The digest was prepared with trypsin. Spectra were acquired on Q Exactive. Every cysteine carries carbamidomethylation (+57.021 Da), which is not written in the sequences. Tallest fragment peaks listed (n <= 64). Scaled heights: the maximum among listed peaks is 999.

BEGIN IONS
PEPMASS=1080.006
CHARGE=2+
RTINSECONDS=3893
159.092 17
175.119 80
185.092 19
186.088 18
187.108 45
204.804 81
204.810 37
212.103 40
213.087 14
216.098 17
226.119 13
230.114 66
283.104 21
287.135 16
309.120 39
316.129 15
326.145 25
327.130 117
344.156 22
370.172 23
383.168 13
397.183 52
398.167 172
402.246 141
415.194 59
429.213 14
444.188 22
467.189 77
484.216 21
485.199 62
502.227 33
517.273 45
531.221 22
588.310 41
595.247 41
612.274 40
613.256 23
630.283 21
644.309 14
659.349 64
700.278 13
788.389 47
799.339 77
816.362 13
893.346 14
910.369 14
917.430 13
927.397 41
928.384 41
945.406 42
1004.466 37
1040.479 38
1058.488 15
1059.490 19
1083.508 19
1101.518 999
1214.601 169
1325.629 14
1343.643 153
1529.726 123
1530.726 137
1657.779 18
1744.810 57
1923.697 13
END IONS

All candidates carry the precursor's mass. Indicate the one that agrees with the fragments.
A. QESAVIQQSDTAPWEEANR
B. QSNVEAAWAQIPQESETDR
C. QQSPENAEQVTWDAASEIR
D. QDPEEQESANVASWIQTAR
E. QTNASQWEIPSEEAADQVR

Choose E, QTNASQWEIPSEEAADQVR. For the b and y ions, the match counts are 1 for A, 4 for B, 2 for C, 1 for D and 22 for E.

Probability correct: 99%
Fragment annotation: y10 at 1101.518, b4-NH3 at 398.167, y11 at 1214.601, y12 at 1343.643, y3 at 402.246, y13 M+1 at 1530.726, y13 at 1529.726, b3-NH3 at 327.130, y1 at 175.119, b7-NH3 at 799.339, b2 at 230.114, y6 at 659.349, b5-NH3 at 485.199, b4 at 415.194, y15 at 1744.810, b4-H2O at 397.183, y7 at 788.389, y4 at 517.273, b8 at 945.406, y5 at 588.310, b8-H2O at 927.397, b8-NH3 at 928.384, b6-H2O at 612.274, b2-H2O at 212.103, b9-H2O at 1040.479, y9 at 1004.466, b5 at 502.227, b3-H2O at 326.145, b6-NH3 at 613.256, internal SQWE at 531.221, b3 at 344.156, internal QWE at 444.188, b6 at 630.283, b5-H2O at 484.216, y10-H2O at 1083.508, b9 M+1 at 1059.490, internal PS at 185.092, internal NA at 186.088, y14 at 1657.779, Imm-W at 159.092, internal TN at 216.098, internal TNA at 287.135, internal WE at 316.129, b9 at 1058.488, b2-NH3 at 213.087, y12-H2O at 1325.629, internal WEI at 429.213, b7 at 816.362, y8 at 917.430